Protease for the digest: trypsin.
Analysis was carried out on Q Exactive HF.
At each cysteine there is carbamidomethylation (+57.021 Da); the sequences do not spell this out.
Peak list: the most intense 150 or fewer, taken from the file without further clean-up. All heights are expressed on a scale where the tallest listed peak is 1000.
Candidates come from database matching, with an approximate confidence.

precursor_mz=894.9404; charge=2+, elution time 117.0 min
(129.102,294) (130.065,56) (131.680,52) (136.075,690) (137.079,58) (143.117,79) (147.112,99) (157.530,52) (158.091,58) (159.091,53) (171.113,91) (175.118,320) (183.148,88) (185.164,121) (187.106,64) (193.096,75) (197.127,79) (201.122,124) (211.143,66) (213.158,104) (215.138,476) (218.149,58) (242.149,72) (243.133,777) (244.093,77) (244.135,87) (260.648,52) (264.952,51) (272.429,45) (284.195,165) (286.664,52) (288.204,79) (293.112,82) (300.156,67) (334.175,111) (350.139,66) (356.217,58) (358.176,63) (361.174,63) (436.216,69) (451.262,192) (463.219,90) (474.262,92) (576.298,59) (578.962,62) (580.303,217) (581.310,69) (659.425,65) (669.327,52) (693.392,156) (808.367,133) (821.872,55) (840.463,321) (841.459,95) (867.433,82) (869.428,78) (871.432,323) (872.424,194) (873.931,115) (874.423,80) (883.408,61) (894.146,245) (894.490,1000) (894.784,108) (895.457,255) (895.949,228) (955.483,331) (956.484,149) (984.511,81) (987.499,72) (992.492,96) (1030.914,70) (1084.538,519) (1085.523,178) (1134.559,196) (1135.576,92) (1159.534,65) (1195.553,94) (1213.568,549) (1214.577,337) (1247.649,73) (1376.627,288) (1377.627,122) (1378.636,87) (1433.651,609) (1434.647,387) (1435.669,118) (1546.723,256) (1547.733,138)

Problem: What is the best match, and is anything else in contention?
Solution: LELGYEEDFIEYLR
Reliability: 0.99

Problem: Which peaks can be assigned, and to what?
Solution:
b2 243.13
Y immonium 136.08
y11 1433.65
y9 1213.57
y8 1084.54
a2 215.14
y11 13C 1434.65
y9 13C 1214.58
y7 955.48
y6 840.46
y1 175.12
y10 1376.63
y12 1546.72
y4 580.30
y3 451.26
y5 693.39
y7 13C 956.48
y12 13C 1547.73
y10 13C 1377.63
internal-LGY 334.18
y6 13C 841.46
y9-18 1195.55
internal-LG 171.11
internal-ELGY 463.22
y10 13C2 1378.64
b2 13C 244.14
internal-YE 293.11
y2 288.20
internal-LG-28 143.12
y4 13C 581.31
internal-ELG 300.16
b5 576.30
Y immonium 13C 137.08
b3 356.22
y1-17 158.09

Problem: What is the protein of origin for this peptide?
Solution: Nicotinate phosphoribosyltransferase (BATR1942_13725, A0ABM5M0H2), residues 78 to 91.

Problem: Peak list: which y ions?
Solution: y1, y2, y3, y4, y5, y6, y7, y8, y9, y10, y11 and y12.